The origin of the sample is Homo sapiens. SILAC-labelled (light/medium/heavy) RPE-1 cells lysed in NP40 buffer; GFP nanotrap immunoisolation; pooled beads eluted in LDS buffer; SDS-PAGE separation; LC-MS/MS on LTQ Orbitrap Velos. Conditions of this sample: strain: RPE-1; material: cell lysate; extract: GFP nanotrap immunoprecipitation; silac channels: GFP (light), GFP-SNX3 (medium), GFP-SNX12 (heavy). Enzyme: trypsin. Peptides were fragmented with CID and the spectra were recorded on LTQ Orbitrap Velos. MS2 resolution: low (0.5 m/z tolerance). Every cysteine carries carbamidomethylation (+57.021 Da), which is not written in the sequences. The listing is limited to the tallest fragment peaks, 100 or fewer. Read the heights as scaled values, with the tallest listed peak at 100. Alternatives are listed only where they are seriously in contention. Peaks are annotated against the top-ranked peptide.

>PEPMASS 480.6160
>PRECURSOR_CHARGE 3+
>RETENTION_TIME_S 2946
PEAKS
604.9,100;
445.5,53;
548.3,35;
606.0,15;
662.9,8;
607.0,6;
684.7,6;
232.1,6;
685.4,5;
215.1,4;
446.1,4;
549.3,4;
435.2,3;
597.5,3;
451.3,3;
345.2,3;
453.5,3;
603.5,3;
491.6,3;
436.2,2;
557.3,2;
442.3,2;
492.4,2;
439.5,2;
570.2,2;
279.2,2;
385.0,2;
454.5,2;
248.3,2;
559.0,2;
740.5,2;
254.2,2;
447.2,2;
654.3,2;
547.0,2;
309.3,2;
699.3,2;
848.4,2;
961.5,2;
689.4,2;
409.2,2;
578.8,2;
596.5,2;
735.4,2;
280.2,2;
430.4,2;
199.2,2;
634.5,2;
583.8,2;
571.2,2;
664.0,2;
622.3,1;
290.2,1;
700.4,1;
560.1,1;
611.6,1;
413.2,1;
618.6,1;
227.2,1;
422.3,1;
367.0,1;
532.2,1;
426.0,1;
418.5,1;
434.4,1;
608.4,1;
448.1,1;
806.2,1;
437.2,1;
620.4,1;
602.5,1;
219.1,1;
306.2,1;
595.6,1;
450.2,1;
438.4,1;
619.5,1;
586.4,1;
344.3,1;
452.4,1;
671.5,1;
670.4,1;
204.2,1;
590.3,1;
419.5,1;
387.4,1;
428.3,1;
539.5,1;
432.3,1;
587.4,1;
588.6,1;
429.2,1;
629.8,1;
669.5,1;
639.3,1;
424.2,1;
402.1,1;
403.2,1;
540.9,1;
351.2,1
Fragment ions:
  248.3 y2 +PK(+4)
  385.0 y6++
  435.2 y7++ +T
  548.3 y9++ +IL
  604.9 y10++ +L
  232.1 b2 +AC
  345.2 b3 +L
  442.3 b8-H2O++
Best match: ACLILTTQR(+6)EPK(+4) [secure, 99%]
Monoisotopic mass: 1438.8211 Da; Bond coverage: 5 of 11; Protein match: Serine/threonine-protein kinase mTOR (MTOR, P42345); Residues: 215-226; Protein's organism: Homo sapiens; Stretches of unproven order: A1-C2, T7-E10, P11-K12